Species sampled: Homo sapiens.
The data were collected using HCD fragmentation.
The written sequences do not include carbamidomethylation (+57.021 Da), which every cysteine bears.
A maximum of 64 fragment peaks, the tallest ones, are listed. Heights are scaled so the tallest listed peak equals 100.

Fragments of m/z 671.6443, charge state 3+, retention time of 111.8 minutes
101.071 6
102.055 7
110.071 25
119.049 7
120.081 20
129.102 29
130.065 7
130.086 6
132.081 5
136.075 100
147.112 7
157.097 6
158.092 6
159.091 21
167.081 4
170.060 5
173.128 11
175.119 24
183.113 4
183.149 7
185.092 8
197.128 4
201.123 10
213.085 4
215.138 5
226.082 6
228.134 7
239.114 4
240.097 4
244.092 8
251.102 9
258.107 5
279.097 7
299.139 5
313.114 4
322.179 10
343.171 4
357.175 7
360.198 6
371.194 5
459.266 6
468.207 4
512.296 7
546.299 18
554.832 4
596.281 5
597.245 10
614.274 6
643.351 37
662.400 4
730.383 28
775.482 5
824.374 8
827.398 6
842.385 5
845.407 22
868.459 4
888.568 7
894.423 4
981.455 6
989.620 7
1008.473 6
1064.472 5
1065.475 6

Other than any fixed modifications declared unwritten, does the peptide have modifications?
No, nothing to report.

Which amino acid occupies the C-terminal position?
The residue is arginine (R).

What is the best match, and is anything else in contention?
  QELNELDYYDSPSVNAR, probability 0.99

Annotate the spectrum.
175.119 y1+, 360.198 y3+, 459.266 y4+, 546.299 y5+, 643.351 y6+, 322.179 y6++, 730.383 y7+, 845.407 y8+, 1008.473 y9+, 258.107 b2+, 371.194 b3+, 614.274 b5+, 842.385 b7+, 158.092 y1-NH3+, 343.171 y3-NH3+, 827.398 y8-H2O+, 240.097 b2-H2O+, 468.207 b4-NH3+, 597.245 b5-NH3+, 824.374 b7-H2O+, 101.071 a1+, 157.097 internal SP-CO, 167.081 internal SP-H2O, 185.092 internal SP, 226.082 internal NE-H2O, 228.134 internal LN, 244.092 internal NE, 251.102 internal DY-CO, 279.097 internal DY, 357.175 internal ELN, 102.055 E immonium, 136.075 Y immonium